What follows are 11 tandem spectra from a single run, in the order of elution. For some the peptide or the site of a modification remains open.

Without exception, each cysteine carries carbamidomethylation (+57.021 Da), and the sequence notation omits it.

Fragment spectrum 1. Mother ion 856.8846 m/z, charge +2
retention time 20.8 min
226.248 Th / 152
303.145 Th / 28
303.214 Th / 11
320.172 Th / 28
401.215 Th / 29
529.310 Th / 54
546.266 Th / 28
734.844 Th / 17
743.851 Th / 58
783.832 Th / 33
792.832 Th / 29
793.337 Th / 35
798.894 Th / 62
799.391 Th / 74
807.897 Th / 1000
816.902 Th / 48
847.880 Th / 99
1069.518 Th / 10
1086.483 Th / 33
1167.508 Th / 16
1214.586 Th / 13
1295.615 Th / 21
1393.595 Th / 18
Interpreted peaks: {"303.214": "y2", "529.310": "y4", "1167.508": "y10", "1393.595": "y12", "320.172": "b2", "546.266": "b4", "783.832": "b13²⁺", "1069.518": "y10-H3PO4", "1295.615": "y12-H3PO4", "303.145": "b2-NH3", "1086.483": "b10-H3PO4", "734.844": "b13-H3PO4²⁺", "807.897": "precursor-H3PO4²⁺", "847.880": "precursor-H2O²⁺"}
Hits:
* YRPEPSETGS(ph)PERK [medium, 70%]
* YRPEPS(ph)ETGSPERK [very low, 15%]
* YRPEPSET(ph)GSPERK [very low, 5%]
The doubt is over which residue is modified.

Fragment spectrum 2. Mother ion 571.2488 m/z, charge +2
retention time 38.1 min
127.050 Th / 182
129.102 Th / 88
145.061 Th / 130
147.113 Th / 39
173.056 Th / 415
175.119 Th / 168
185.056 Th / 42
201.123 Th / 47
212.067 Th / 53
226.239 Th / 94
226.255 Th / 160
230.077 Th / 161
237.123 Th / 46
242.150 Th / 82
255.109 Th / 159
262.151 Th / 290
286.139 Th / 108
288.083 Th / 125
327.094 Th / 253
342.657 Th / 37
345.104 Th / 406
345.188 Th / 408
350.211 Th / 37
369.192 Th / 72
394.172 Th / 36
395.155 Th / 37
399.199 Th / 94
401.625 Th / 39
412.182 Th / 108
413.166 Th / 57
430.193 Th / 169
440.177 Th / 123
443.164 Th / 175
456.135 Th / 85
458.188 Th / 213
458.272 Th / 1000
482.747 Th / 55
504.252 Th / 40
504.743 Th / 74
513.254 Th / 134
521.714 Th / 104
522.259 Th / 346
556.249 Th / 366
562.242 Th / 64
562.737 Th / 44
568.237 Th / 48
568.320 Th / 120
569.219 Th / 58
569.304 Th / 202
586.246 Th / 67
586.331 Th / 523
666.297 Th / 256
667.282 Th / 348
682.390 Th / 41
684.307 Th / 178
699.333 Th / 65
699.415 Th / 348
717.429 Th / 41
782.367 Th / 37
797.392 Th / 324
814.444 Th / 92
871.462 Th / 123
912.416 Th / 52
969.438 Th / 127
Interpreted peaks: {"175.119": "y1", "262.151": "y2", "443.164": "y3", "556.249": "y4", "684.307": "y5", "342.657": "y5²⁺", "797.392": "y6", "399.199": "y6²⁺", "912.416": "y7", "969.438": "y8", "173.056": "b2", "230.077": "b3", "345.104": "b4", "458.188": "b5", "586.246": "b6", "699.333": "b7", "345.188": "y3-H3PO4", "458.272": "y4-H3PO4", "586.331": "y5-H3PO4", "666.297": "y5-H2O", "667.282": "y5-NH3", "699.415": "y6-H3PO4", "350.211": "y6-H3PO4²⁺", "814.444": "y7-H3PO4", "871.462": "y8-H3PO4", "212.067": "b3-H2O", "327.094": "b4-H2O", "440.177": "b5-H2O", "568.237": "b6-H2O", "569.219": "b6-NH3", "782.367": "b8-H3PO4", "145.061": "a2", "430.193": "a5", "522.259": "precursor-H3PO4²⁺", "562.242": "precursor-H2O²⁺", "562.737": "precursor-NH3²⁺", "242.150": "int LQ", "286.139": "int GDL", "288.083": "int DGD"}
Hits:
* GDGDLQLT(ph)SR [low, 55%]
* GDGDLQLTS(ph)R [low, 45%]
The doubt is over which residue is modified.

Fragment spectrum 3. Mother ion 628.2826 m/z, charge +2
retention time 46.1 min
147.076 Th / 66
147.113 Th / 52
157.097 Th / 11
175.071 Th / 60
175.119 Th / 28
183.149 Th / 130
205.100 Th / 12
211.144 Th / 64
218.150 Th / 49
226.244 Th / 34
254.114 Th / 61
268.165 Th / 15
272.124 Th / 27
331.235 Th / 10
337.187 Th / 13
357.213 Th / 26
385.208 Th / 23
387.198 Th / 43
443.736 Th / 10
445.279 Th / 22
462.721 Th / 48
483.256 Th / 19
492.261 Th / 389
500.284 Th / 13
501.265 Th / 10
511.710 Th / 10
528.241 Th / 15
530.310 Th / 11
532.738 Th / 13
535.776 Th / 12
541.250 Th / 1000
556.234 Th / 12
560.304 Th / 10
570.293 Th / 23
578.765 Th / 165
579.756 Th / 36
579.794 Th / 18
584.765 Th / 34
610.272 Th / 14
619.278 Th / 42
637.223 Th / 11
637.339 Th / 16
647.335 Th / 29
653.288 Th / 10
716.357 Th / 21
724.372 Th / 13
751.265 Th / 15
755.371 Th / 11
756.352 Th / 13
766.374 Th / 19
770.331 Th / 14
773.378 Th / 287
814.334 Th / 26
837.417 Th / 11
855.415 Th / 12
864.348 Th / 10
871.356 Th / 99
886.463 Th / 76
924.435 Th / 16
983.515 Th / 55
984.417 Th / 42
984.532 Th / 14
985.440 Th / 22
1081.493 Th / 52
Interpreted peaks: {"147.113": "y1", "218.150": "y2", "331.235": "y3", "445.279": "y4", "560.304": "y5", "647.335": "y6", "814.334": "y7", "871.356": "y8", "1081.493": "y10", "541.250": "y10²⁺", "584.765": "y11²⁺", "175.071": "b2", "272.124": "b3", "385.208": "b4", "716.357": "y7-H3PO4", "773.378": "y8-H3PO4", "886.463": "y9-H3PO4", "443.736": "y9-H3PO4²⁺", "983.515": "y10-H3PO4", "492.261": "y10-H3PO4²⁺", "532.738": "y10-NH3²⁺", "535.776": "y11-H3PO4²⁺", "254.114": "b3-H2O", "147.076": "a2", "357.213": "a4", "619.278": "precursor-H2O²⁺", "183.149": "int PL-CO", "211.144": "int PL", "268.165": "int PLG", "637.223": "int PLGS(ph)SD"}
Hits:
* SSPLGS(ph)SDNLAK [fairly high, 95%]
Modified residues: phosphorylation on S6; Backbone bonds with an ion: 11 of 11; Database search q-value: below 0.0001; Residues the ladder does not order: none

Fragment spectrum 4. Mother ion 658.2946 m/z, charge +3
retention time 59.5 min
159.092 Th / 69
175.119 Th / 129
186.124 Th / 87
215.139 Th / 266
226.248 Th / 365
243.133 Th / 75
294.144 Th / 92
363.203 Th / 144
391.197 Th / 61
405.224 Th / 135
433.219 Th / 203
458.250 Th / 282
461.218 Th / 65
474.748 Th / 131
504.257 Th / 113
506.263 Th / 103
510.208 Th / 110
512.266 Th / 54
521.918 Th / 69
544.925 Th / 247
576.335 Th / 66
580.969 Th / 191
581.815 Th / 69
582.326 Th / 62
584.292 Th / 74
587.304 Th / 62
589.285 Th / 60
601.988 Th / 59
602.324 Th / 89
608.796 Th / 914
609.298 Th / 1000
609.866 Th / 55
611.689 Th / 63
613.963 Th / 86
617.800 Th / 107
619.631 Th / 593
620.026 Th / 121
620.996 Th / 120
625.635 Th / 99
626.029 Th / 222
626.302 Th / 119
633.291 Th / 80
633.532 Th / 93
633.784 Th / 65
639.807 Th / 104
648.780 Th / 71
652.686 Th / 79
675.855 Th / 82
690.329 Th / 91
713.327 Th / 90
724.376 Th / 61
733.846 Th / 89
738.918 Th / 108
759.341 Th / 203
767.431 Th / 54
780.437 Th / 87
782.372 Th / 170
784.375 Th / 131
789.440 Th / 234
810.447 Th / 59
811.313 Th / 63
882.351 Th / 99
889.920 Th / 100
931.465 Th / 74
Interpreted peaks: {"576.335": "y6", "810.447": "y8", "589.285": "y11²⁺", "639.807": "y12²⁺", "690.329": "y13²⁺", "733.846": "y14²⁺", "782.372": "y15²⁺", "521.918": "y15³⁺", "243.133": "b2", "215.139": "a2", "625.635": "precursor-H3PO4³⁺"}
Hits:
* EIS(ph)PSTTLSS(ph)PHAASVTK [low, 60%]
* EIS(ph)PSTTLS(ph)SPHAASVTK [very low, 25%]
* none of these [very low, 15%]
The doubt is over which residue is modified.

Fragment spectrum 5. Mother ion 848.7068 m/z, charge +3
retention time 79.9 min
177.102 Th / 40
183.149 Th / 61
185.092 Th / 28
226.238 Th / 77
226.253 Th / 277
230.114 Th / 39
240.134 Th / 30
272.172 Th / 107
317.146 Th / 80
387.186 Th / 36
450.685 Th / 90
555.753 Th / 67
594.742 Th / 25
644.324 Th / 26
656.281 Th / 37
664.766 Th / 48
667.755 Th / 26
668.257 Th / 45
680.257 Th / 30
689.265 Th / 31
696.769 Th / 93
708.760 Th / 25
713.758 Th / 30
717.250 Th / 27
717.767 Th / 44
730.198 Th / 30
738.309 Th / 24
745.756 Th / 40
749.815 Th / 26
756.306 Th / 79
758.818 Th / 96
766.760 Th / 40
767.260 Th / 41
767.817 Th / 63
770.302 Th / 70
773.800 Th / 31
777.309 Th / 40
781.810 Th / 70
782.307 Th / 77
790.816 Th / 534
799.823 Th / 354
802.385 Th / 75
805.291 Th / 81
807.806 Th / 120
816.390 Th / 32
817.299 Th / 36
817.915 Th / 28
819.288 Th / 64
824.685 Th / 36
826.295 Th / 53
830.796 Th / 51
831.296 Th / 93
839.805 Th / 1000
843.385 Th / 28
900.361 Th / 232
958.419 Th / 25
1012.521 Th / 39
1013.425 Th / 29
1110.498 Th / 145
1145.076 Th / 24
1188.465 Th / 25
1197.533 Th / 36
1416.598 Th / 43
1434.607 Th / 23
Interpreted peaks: {"272.172": "y2", "900.361": "y7", "450.685": "y7²⁺", "1110.498": "y9", "555.753": "y9²⁺", "1197.533": "y10", "230.114": "b3", "317.146": "b4", "1434.607": "b15", "802.385": "y7-H3PO4", "1012.521": "y9-H3PO4", "1416.598": "b15-H2O"}
Hits:
* SAASPSGPNFDNTTSPLPYSNS(ph)PR [medium, 75%]
* SAASPSGPNFDNTTSPLPYS(ph)NSPR [very low, 15%]
The doubt is over which residue is modified.

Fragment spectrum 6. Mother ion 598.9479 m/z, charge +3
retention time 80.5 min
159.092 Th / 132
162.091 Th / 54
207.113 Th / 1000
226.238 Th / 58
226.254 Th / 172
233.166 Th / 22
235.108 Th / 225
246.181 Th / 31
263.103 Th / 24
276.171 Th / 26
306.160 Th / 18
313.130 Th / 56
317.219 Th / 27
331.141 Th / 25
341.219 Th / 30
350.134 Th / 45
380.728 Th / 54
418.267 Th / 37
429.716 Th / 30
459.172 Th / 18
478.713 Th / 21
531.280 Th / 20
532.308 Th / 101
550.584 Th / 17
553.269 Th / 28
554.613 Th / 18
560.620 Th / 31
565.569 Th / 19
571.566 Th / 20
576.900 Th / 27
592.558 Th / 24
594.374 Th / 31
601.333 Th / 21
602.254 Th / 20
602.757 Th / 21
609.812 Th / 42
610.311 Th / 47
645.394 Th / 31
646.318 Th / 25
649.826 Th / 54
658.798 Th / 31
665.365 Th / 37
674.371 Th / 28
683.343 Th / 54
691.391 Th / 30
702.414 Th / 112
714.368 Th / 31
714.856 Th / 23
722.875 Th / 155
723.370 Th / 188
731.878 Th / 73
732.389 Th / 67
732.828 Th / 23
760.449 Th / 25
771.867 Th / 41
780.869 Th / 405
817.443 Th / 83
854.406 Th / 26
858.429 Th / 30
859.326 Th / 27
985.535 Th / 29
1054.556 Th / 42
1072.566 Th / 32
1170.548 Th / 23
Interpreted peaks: {"246.181": "y2", "317.219": "y3", "418.267": "y4", "532.308": "y5", "645.394": "y6", "702.414": "y7", "817.443": "y8", "1170.548": "y11", "649.826": "y12²⁺", "780.869": "y14²⁺", "854.406": "y15²⁺", "235.108": "b2", "350.134": "b3", "985.535": "y10-H3PO4", "1072.566": "y11-H3PO4", "674.371": "y13-H3PO4²⁺", "731.878": "y14-H3PO4²⁺", "771.867": "y14-H2O²⁺", "207.113": "a2", "263.103": "int FD", "276.171": "int FK"}
Hits:
* SFDFKSS(ph)VDGLNTAVK [medium, 70%]
* SFDFKS(ph)SVDGLNTAVK [very low, 25%]
The doubt is over which residue is modified.

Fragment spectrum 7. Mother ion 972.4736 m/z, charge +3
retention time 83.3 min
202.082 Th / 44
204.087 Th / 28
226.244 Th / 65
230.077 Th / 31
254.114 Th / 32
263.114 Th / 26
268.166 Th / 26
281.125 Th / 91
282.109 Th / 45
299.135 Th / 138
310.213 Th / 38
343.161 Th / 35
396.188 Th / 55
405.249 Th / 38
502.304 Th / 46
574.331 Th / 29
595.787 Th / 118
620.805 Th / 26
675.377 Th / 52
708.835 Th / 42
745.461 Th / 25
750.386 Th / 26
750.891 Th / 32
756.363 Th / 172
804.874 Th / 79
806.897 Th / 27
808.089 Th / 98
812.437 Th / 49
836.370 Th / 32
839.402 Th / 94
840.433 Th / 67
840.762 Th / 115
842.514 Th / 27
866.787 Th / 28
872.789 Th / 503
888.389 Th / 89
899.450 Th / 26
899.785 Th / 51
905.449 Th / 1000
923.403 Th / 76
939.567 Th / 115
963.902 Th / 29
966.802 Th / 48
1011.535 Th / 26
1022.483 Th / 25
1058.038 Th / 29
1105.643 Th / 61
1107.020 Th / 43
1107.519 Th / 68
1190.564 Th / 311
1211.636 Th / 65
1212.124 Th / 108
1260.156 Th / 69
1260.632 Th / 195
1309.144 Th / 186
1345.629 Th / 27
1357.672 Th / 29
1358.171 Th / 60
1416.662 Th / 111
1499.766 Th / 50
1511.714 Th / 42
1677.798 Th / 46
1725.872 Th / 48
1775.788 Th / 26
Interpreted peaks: {"574.331": "y5", "675.377": "y6", "812.437": "y7", "1011.535": "y9", "620.805": "y12²⁺", "1511.714": "y15", "756.363": "y15²⁺", "888.389": "y17²⁺", "1107.020": "y22²⁺", "1309.144": "y26²⁺", "1357.672": "y27²⁺", "905.449": "y27³⁺", "202.082": "b2", "299.135": "b3", "396.188": "b4", "1677.798": "y17-H3PO4", "839.402": "y17-H3PO4²⁺", "1058.038": "y22-H3PO4²⁺", "1211.636": "y25-H3PO4²⁺", "1260.156": "y26-H3PO4²⁺", "281.125": "b3-H2O", "282.109": "b3-NH3", "966.802": "precursor-NH3³⁺", "230.077": "int GGD", "310.213": "int LPV", "405.249": "int PPPL", "502.304": "int PPPPL", "1107.519": "y22²⁺ M+1", "1358.171": "y27²⁺ M+1"}
Hits:
* NSPPPPLPVVAAPS(ph)PSSGGDQAHTTANIR [fairly high, 90%]
Modified residues: phosphorylation on S14; Backbone bonds with an ion: 11 of 28; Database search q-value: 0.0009; Residues the ladder does not order: N1-S2, P5-L7, P8-A12, P13-S14, P15-S17, G18-D20, Q21-A22, T25-R29

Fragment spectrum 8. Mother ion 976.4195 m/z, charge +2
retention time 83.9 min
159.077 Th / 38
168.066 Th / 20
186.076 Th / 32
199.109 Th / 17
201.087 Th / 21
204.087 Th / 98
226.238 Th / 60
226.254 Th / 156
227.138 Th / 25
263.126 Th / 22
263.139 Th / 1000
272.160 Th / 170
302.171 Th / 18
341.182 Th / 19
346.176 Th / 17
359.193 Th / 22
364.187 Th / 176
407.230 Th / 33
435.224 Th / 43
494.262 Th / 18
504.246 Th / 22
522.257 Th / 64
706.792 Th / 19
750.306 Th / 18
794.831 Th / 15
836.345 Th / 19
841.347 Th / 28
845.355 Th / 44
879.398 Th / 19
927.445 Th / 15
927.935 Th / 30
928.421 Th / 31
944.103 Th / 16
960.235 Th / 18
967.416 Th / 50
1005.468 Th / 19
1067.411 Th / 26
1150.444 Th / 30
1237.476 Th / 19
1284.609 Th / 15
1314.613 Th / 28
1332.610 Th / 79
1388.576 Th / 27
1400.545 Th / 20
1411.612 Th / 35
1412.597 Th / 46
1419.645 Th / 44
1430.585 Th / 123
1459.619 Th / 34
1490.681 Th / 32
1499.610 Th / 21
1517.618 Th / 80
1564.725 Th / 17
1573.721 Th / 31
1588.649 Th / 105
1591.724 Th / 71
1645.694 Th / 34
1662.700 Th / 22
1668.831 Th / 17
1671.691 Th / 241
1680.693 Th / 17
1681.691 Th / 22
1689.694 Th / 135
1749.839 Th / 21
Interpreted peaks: {"263.139": "y2", "364.187": "y3", "1430.585": "y12", "1517.618": "y13", "1680.693": "y14", "159.077": "b2", "272.160": "b3", "435.224": "b4", "522.257": "b5", "1388.576": "b12", "1459.619": "b13", "1588.649": "b14", "794.831": "b14²⁺", "1689.694": "b15", "845.355": "b15²⁺", "346.176": "y3-H2O", "1005.468": "y9-H3PO4", "1332.610": "y12-H3PO4", "706.792": "y12-H2O²⁺", "1419.645": "y13-H3PO4", "1499.610": "y13-H2O", "750.306": "y13-H2O²⁺", "504.246": "b5-H2O", "1490.681": "b14-H3PO4", "1591.724": "b15-H3PO4", "1671.691": "b15-H2O", "836.345": "b15-H2O²⁺", "407.230": "a4", "494.262": "a5", "967.416": "precursor-H2O²⁺", "199.109": "int PT", "201.087": "int AE", "1681.691": "y14 M+1"}
Hits:
* SALYSPTETRS(ph)DAETPF [low, 60%]
* SALYSPTET(ph)RSDAETPF [very low, 35%]
The doubt is over which residue is modified.

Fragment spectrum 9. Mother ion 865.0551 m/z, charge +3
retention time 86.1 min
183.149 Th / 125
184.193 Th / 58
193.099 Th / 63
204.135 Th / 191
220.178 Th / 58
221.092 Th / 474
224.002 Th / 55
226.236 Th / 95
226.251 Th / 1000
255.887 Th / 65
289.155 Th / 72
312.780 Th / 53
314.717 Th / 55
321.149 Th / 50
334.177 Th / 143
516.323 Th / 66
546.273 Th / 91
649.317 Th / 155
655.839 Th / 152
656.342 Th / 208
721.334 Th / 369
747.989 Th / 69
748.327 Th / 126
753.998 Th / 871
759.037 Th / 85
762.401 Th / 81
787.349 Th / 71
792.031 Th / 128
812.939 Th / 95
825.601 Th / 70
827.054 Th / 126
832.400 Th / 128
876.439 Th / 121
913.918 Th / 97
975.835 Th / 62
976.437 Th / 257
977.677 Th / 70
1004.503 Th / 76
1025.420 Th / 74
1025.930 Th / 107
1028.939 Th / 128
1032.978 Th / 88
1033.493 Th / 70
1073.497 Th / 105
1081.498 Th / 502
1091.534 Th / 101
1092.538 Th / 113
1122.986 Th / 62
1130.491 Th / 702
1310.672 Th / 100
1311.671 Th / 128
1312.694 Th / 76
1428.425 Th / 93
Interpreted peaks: {"204.135": "y2", "649.317": "y6", "762.401": "y7", "876.439": "y8", "1004.503": "y9", "1091.534": "y10", "546.273": "y10²⁺", "1025.420": "y18²⁺", "1130.491": "y20²⁺", "753.998": "y20³⁺", "221.092": "b2", "334.177": "b3", "976.437": "y18-H3PO4²⁺", "1032.978": "y19-H3PO4²⁺", "1081.498": "y20-H3PO4²⁺", "1033.493": "b10-H3PO4", "193.099": "a2", "832.400": "precursor-H3PO4³⁺", "1025.930": "y18²⁺ M+1", "1092.538": "y10 M+1"}
Hits:
* YGLPLGS(ph)FSEDQQSQNLSDKDGK [low, 50%]
* YGLPLGSFS(ph)EDQQSQNLSDKDGK [low, 45%]
The doubt is over which residue is modified.

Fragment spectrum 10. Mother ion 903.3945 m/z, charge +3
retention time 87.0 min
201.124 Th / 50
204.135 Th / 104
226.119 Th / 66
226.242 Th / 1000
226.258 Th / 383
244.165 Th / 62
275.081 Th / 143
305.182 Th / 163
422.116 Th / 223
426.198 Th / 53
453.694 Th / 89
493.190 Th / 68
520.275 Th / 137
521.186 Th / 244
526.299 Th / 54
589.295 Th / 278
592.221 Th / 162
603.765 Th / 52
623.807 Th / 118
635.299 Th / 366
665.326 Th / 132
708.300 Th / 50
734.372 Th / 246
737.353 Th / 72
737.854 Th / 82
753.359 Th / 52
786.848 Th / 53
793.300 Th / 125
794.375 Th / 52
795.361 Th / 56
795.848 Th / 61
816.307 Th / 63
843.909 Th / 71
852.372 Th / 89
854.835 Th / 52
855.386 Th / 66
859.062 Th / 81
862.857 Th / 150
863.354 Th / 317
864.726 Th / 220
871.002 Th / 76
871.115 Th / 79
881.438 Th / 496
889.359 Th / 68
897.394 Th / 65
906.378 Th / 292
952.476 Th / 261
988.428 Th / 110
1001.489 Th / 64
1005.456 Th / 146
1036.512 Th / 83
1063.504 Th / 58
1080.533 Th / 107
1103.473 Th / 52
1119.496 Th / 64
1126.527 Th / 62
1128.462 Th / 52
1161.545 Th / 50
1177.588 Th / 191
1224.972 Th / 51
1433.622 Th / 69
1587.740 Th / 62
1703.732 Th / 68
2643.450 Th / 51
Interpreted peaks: {"204.135": "y2", "305.182": "y3", "520.275": "y5", "635.299": "y6", "734.372": "y7", "881.438": "y8", "952.476": "y9", "1080.533": "y10", "1177.588": "y11", "589.295": "y11²⁺", "1703.732": "y16", "852.372": "y16²⁺", "275.081": "b2", "422.116": "b3", "521.186": "b4", "592.221": "b5", "793.300": "b7", "906.378": "b8", "1005.456": "b9", "1119.496": "b10", "1063.504": "y10-NH3", "623.807": "y12-H3PO4²⁺", "889.359": "b8-NH3", "988.428": "b9-NH3", "1433.622": "b14-H3PO4", "493.190": "a4", "897.394": "precursor-H2O³⁺", "226.119": "int PQ"}
Hits:
* NCM(ox)VASNLVNSGTS(ph)PQAFVDSQTGK [fairly high, 95%]
Modified residues: oxidation on M3 and phosphorylation on S14; Backbone bonds with an ion: 17 of 24; Residues the ladder does not order: N1-C2, S6-N7, S11-S14, S21-Q22, G24-K25

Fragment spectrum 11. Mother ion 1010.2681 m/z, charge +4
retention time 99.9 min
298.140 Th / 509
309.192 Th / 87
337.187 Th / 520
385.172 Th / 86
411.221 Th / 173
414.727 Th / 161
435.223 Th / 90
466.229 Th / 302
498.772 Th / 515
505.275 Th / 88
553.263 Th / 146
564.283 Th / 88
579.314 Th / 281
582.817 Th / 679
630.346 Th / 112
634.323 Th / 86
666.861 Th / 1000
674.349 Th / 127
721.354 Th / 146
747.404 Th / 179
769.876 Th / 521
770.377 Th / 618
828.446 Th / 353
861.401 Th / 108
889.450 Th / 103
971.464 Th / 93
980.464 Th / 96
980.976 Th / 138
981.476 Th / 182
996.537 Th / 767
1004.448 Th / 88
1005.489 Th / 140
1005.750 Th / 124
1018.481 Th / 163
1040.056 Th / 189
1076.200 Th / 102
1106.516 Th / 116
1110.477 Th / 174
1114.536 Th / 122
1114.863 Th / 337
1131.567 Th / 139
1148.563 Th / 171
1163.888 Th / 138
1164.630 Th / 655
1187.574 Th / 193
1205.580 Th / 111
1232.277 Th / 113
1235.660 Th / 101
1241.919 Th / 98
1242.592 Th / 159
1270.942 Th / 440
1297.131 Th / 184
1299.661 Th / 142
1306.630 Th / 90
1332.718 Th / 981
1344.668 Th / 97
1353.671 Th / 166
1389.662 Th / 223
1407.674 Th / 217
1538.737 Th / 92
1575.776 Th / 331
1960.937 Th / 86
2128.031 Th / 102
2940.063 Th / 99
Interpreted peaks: {"630.346": "y6", "828.446": "y8", "414.727": "y8²⁺", "996.537": "y10", "498.772": "y10²⁺", "1164.630": "y12", "582.817": "y12²⁺", "1235.660": "y13", "1332.718": "y14", "666.861": "y14²⁺", "1040.056": "y22²⁺", "1106.516": "b10", "1205.580": "b11", "1306.630": "b12", "1407.674": "b13", "1575.776": "b15", "980.464": "b19²⁺", "2128.031": "b21", "1148.563": "b23²⁺", "1297.131": "b26²⁺", "1353.671": "b27²⁺", "1187.574": "b11-H2O", "1389.662": "b13-H2O", "971.464": "b19-H2O²⁺", "1344.668": "b27-H2O²⁺", "1005.750": "precursor-H2O⁴⁺", "298.140": "int PAE", "337.187": "int PAPA", "385.172": "int ESPA", "411.221": "int PAEI", "466.229": "int PAPAE", "505.275": "int PAPAPA", "553.263": "int PAPADT", "579.314": "int PAPAEI"}
Hits:
* IALES(ph)ESPAKVTTPAPADTPAPAPAEIPAPAPAPTPADVTK [fairly high, 90%]
Modified residues: phosphorylation on S5; Backbone bonds with an ion: 15 of 40; Residues the ladder does not order: I1-K10, P14-A15, P16-T19, P20-A21, P22-A23, P24-E26, P30-A31, P32-A33, P34-T35, P36-K41

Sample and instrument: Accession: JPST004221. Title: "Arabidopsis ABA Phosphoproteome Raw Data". The sample was obtained from Arabidopsis thaliana. Experimental condition: strain: Col-0; genotype: wild type; material: root; treatment: abscisic acid (ABA); dose: 50 µM; time: 0 min; extract: phosphopeptide enrichment (HAMMOC). The proteins were cleaved with trypsin. Instrument and fragmentation method: Q Exactive, HCD.